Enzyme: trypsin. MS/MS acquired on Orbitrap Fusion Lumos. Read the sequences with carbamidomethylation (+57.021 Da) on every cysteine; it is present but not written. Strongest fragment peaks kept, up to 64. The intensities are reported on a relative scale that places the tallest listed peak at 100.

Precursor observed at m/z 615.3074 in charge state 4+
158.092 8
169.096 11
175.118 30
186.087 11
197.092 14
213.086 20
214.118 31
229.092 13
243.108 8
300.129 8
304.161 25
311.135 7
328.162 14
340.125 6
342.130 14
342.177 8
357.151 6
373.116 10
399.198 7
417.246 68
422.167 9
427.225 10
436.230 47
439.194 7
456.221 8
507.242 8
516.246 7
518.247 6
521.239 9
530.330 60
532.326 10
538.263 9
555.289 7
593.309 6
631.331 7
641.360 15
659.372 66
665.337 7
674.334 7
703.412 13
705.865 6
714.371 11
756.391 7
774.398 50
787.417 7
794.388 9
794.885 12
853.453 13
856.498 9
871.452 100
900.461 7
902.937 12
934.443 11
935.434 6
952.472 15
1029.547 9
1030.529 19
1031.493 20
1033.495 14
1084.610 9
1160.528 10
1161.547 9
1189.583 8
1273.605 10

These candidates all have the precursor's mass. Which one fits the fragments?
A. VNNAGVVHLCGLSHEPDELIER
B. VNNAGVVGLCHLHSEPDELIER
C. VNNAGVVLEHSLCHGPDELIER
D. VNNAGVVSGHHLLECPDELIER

D, VNNAGVVSGHHLLECPDELIER. Tally of matched b and y ions: 17 for A, 17 for B, 17 for C and 21 for D.

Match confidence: firm
Labelled peaks: 158.092 y1-NH3, 175.118 y1, 186.087 internal NA, 197.092 b2-NH3, 213.086 internal PD, 214.118 b2, 229.092 internal NN, 243.108 internal NAG, 300.129 internal NNA, 304.161 y2, 311.135 b3-NH3, 328.162 b3, 342.130 internal PDE, 342.177 internal NAGV, 357.151 internal NNAG, 373.116 internal CPD, 399.198 b4, 417.246 y3, 427.225 y7-H2O++, 436.230 y7++, 439.194 b5-NH3, 456.221 b5, 507.242 y8-H2O++, 516.246 y8++, 530.330 y4, 538.263 b6-NH3, 555.289 b6, 593.309 b12++, 641.360 y5-H2O, 659.372 y5, 705.865 b14-NH3++, 714.371 b14++, 756.391 y6-H2O, 774.398 y6, 794.388 b15++, 794.885 b15++ iso1, 871.452 y7, 902.937 y15++, 952.472 y16++, 1160.528 y9, 1273.605 y10